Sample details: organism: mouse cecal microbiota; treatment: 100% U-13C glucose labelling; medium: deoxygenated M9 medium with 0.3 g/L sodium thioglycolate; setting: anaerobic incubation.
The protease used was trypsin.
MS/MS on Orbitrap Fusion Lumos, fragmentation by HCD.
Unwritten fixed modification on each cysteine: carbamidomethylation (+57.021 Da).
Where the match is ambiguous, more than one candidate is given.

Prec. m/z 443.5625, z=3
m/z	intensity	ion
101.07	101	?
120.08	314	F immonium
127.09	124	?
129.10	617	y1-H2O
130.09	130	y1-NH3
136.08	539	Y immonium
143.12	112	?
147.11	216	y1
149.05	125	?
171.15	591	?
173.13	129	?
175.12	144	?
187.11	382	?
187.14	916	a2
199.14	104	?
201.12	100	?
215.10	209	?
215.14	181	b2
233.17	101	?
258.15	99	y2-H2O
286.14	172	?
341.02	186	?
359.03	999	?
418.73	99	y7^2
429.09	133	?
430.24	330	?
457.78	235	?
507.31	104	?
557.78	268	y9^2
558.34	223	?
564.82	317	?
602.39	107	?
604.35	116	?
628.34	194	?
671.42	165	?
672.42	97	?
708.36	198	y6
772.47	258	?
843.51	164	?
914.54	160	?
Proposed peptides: {"TLYDKGEFVEK": "90%"}
Theoretical neutral mass: 1327.6660 Da
Precursor mass error: -0.2 ppm
Cleavages seen: 4 of 10
Order taken from the database: T1-L2, Y3-D4, G6-E10
Probable second peptide in the scan: VVDVAATIKPSAR (3+), giving 175.12 (y1), 199.14 (b2), 430.24 (y4), 558.34 (y5), 671.42 (y6), 772.47 (y7), 843.51 (y8), 914.54 (y9)